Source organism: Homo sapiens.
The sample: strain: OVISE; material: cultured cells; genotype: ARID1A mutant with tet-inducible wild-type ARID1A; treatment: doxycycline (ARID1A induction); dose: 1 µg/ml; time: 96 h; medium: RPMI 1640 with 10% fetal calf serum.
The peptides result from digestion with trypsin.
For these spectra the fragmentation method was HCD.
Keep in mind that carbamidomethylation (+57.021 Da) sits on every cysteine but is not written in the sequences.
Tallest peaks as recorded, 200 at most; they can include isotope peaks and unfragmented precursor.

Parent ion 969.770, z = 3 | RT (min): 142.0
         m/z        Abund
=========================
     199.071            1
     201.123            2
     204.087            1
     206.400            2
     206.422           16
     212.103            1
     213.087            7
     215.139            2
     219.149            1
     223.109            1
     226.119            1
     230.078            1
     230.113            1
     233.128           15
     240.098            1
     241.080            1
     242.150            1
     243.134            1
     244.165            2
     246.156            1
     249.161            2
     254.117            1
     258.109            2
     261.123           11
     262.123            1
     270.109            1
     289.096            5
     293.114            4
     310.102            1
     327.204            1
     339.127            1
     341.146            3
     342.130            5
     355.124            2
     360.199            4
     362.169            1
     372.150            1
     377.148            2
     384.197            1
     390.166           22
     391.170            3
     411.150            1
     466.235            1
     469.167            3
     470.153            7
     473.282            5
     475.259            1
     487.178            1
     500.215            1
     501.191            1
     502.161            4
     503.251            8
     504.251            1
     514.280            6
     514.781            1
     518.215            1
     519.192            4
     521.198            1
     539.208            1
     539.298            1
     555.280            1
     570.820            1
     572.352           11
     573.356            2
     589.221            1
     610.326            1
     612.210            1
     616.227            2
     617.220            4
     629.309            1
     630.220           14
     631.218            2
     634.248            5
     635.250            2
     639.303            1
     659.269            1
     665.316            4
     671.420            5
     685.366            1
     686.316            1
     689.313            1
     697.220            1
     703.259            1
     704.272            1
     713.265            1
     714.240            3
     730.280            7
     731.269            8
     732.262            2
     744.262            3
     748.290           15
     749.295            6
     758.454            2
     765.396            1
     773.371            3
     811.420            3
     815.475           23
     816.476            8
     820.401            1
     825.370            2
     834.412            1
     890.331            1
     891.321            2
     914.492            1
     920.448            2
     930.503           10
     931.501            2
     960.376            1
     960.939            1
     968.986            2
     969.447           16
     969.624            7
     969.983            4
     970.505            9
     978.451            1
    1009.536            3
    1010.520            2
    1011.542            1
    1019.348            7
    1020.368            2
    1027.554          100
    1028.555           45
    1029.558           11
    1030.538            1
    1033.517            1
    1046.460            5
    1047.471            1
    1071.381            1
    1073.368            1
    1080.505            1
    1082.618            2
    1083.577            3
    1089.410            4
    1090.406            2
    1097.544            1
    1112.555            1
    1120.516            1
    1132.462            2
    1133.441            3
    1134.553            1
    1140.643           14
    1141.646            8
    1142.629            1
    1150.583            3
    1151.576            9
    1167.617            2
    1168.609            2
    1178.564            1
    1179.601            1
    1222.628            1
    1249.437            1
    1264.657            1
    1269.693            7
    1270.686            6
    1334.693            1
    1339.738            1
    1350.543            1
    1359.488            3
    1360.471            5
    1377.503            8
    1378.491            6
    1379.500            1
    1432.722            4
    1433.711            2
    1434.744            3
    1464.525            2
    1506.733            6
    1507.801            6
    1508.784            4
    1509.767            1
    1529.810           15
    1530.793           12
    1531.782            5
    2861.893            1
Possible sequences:
  QENDFNPDECQPYELPDGSVVINAR isolated at M+1 | 90%
PTMs: only the fixed ones; Monoisotopic mass: 2905.2825 Da; Explained intensity: 67%
Marked peaks:
NP internal 212.103
PD internal 213.087
EL-CO internal 215.139
QP internal 226.119
ND internal 230.078
a2+ 230.113
PY-CO internal 233.128
b2-H2O+ 240.098
b2-NH3+ 241.080
EL internal 243.134
y2+ 246.156
b2+ 258.109
PY internal 261.123
PDG internal 270.109
CQ internal 289.096
YE internal 293.114
VIN internal 327.204
PDE internal 342.130
b3-NH3+ 355.124
y3+ 360.199
b3+ 372.150
NDF internal 377.148
PYE internal 390.166
PYE internal isotope 391.170
b4-H2O+ 469.167
b4-NH3+ 470.153
y4+ 473.282
b4+ 487.178
PDEC internal 502.161
PYEL internal 503.251
PYEL internal isotope 504.251
y10++ 514.280
y10++ isotope 514.781
PDGSVV internal 555.280
y11++ 570.820
y5+ 572.352
y5+ isotope 573.356
b5-NH3+ 617.220
PDECQ internal 630.220
b5+ 634.248
b5+ isotope 635.250
y6+ 671.420
b6-H2O+ 730.280
b6-NH3+ 731.269
b6+ 748.290
b6+ isotope 749.295
y7+ 758.454
y14++ 765.396
y8+ 815.475
y8+ isotope 816.476
y9+ 930.503
y9+ isotope 931.501
b8+ 960.376
y10-H2O+ 1009.536
y10-NH3+ 1010.520
y10+ 1027.554
y10+ isotope 1028.555
y10+ 2nd isotope 1029.558
b9+ 1089.410
b9+ isotope 1090.406
y11+ 1140.643
y11+ isotope 1141.646
b10+ 1249.437
y12+ 1269.693
y12+ isotope 1270.686
b11-H2O+ 1359.488
b11-NH3+ 1360.471
b11+ 1377.503
y14+ 1529.810